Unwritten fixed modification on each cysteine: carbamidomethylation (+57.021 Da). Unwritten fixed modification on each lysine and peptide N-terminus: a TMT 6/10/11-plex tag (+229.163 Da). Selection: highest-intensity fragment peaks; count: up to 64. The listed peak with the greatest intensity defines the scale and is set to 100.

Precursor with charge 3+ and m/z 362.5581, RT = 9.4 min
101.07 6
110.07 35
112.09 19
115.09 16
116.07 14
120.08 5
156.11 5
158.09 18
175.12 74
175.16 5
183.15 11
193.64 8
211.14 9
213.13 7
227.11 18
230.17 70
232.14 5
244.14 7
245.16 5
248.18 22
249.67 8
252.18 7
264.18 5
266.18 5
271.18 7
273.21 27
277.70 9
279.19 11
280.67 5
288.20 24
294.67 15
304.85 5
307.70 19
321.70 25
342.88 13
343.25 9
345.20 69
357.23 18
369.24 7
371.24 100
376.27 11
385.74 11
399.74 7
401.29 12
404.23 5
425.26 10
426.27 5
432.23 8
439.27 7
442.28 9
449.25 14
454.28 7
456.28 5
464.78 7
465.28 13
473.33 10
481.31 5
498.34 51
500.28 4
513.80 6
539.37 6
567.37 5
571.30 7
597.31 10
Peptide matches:
1. DSRPLLR (prob. 0.99)
Mods: only the fixed ones | Molecular formula: C44[13C]4H85N14[15N]O13 | Monoisotopic mass: 1084.6556 Da | Error: -2.9 ppm | Share of listed intensity explained: 55% | Bond coverage: 6 of 6 | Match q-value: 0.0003 | Protein: Shikimate kinase (aroK, A0A3T1CI42) | Protein positions: 134-140 | Neutral mass: 1084.652 Da | Order taken from the database: none
Annotated peaks: 175.12 = y_1; 288.20 = y_2; 401.29 = y_3; 498.34 = y_4; 249.67 = y_4++; 371.24 = y_6++; 345.20 = b_1; 432.23 = b_2; 294.67 = b_3++; 399.74 = b_5++; 456.28 = b_6++; 158.09 = y_1-NH3; 271.18 = y_2-NH3; 481.31 = y_4-NH3; 571.30 = b_3-NH3; 404.23 = a_2; 183.15 = internal-PL-CO; 211.14 = internal-PL; 244.14 = internal-SR; 454.28 = internal-SRPL; 112.09 = imm(R-NH3); 230.17 = intact tag

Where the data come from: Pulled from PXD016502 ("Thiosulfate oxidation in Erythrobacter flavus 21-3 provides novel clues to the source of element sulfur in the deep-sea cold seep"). Taxonomy: Qipengyuania flava. Cells lysed in 8 M urea with sonication, reduced, alkylated and digested with trypsin; TMT labelled; high-pH reversed-phase fractionation into 18 fractions; nanoLC-MS/MS on a Q Exactive Plus with an EASY-nLC 1000. Experimental condition: strain: 21-3; genome: CP032228; material: cells; genotype: wild type; medium: 2216E marine broth in artificial seawater. The proteins had been digested by trypsin. MS2 spectra: HCD, acquired on Q Exactive Plus.